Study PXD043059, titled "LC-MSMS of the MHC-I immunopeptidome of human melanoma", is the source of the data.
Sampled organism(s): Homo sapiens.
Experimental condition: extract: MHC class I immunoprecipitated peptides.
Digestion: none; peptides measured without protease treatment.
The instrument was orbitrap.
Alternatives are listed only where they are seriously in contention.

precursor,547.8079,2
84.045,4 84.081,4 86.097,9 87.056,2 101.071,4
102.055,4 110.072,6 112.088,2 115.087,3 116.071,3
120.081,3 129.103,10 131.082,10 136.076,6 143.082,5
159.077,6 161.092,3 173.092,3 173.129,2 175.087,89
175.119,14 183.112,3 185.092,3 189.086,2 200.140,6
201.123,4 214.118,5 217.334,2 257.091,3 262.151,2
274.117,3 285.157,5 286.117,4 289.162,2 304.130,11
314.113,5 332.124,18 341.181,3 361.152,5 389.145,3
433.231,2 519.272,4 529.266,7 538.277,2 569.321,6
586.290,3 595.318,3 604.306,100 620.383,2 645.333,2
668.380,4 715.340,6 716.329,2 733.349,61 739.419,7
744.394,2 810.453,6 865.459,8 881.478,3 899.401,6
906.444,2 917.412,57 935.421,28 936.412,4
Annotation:
- y1+, 175.119
- y5+, 569.321
- y6+, 668.380
- y7+, 739.419
- y8+, 810.453
- y9+, 881.478
- b2+, 143.082
- b3+, 214.118
- b4+, 285.157
- b8-H2O+, 595.318
- a2+, 115.087
- imm. H, 110.072
- imm. R-NH3, 112.088
Peptide: AAAAAAVSAVHR
Certainty: high
Molecular formula: C46H79N17O14
Theoretical neutral mass: 1093.5992 Da
Bonds covered: 7 of 11
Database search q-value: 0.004
Protein: Zinc finger protein ZIC 2 (ZIC2, O95409)
Organism: Homo sapiens
Stretches of unproven order: S8-H11